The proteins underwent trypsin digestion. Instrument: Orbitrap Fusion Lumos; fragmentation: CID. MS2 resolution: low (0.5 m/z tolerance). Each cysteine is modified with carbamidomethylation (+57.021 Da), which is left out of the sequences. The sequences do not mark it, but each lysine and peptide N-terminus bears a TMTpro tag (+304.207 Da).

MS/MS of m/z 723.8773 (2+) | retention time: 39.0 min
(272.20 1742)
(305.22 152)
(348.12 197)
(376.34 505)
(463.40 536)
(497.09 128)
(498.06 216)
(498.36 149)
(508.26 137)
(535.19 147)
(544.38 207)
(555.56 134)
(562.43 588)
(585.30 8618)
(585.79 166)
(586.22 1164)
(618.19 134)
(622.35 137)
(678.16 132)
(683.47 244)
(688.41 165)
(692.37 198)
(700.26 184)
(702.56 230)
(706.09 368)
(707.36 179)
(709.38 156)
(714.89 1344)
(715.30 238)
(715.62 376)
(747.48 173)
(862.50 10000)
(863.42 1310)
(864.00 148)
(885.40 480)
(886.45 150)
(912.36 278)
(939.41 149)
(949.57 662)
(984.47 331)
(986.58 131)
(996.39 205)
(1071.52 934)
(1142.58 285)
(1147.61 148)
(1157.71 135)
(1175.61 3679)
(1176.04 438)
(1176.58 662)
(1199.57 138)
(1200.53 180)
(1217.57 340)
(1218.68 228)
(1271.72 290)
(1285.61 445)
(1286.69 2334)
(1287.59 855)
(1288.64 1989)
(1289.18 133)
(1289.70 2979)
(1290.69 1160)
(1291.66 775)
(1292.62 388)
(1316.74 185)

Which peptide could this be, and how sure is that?
ASVGQDSPEPR
Match probability: 99%
Alternative assignments: none in contention

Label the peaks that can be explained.
272.20 = y2; 376.34 = b1; 463.40 = b2; 544.38 = b3-H2O; 562.43 = b3; 585.30 = y5; 683.47 = y6-NH3; 714.89 = prec-H2O²⁺; 747.48 = b5; 862.50 = b6; 863.42 = b6 iso1; 885.40 = y8; 886.45 = y8 iso1; 949.57 = b7; 984.47 = y9; 1071.52 = y10; 1175.61 = b9

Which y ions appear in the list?
y2, y5, y8, y9 and y10.

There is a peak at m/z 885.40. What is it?
The ion y8 gives the peak at m/z 885.40; it corresponds to the last 8 residues (GQDSPEPR), charge 1+.

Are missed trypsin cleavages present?
The peptide contains none.

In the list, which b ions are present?
b1, b2, b3, b5, b6, b7 and b9.